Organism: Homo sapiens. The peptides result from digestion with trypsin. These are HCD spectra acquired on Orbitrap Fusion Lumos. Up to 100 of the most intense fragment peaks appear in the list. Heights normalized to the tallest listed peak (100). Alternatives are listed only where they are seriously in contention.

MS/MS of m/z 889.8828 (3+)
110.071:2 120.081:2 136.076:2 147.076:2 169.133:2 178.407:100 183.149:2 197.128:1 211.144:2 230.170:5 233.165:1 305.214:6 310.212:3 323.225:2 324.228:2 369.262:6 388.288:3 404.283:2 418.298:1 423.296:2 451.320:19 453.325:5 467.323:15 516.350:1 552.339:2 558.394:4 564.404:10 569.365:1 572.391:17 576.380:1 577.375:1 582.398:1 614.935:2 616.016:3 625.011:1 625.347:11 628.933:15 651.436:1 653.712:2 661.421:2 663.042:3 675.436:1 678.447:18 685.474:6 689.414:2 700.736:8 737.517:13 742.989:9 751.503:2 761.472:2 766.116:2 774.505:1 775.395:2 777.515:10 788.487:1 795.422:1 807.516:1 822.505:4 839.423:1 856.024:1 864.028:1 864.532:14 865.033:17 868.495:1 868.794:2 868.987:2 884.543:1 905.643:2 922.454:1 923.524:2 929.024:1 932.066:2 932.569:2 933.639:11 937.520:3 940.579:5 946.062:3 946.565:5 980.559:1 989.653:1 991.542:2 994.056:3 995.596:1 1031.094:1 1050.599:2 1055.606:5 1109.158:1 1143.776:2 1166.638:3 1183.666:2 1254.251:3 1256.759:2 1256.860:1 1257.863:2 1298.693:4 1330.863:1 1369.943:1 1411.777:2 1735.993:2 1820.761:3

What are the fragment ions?
451.32 y1, 564.40 y2, 678.45 y3, 777.52 y4, 940.58 y5, 1055.61 y6, 1183.67 y7, 1298.69 y8, 1411.78 y9, 737.52 b1, 369.26 b1(2+), 933.64 b3, 467.32 b3(2+), 1143.78 b5, 572.39 b5(2+), 1256.86 b6, 628.93 b6(2+), 1369.94 b7, 685.47 b7(2+), 742.99 b8(2+), 864.53 b10(2+), 946.06 b11(2+), 995.60 b12(2+), 1109.16 b14(2+), 661.42 y3-17, 1166.64 y7-17, 856.02 b10-17(2+), 905.64 a3, 169.13 int. PV-28, 183.15 int. PL-28, 197.13 int. PV, 211.14 int. PL, 310.21 int. VPL, 324.23 int. PLL, 423.30 int. VPLL, 552.34 int. PLLLD, 136.08 immonium Y, 305.21 whole tag, 865.03 b10(2+) iso1, 946.57 b11(2+) iso1, 1257.86 b6 iso1

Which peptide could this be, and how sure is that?
[TMTpro]-K[TMTpro]PVPLLLDQDYVNLK[TMTpro] [near certain, 99%]